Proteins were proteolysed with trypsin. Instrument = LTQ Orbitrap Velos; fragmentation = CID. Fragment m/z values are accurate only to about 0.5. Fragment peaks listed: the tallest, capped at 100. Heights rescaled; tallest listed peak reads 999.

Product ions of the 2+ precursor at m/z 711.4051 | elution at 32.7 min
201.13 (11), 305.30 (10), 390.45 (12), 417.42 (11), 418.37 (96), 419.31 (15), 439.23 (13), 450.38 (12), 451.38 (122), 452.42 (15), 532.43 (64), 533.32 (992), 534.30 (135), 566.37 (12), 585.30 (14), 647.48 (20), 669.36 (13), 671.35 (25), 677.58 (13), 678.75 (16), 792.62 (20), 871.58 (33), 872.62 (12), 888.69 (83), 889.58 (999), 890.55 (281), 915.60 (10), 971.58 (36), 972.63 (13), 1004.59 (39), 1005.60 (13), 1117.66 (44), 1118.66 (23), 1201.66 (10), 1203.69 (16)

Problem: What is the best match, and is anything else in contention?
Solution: (itraq8)-LDPPEDK(itraq8) - strong

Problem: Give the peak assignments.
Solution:
ion	m/z
b1	418.37
b1 isotope	419.31
y1	451.38
y1 isotope	452.42
b2	533.32
b2 isotope	534.30
y2	566.37
y5-H2O	871.58
y5	889.58
y5 isotope	890.55
b6	971.58
b6 isotope	972.63
y6	1004.59
y6 isotope	1005.60

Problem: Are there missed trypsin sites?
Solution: The peptide contains none.

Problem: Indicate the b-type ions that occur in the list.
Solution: b1, b2 and b6.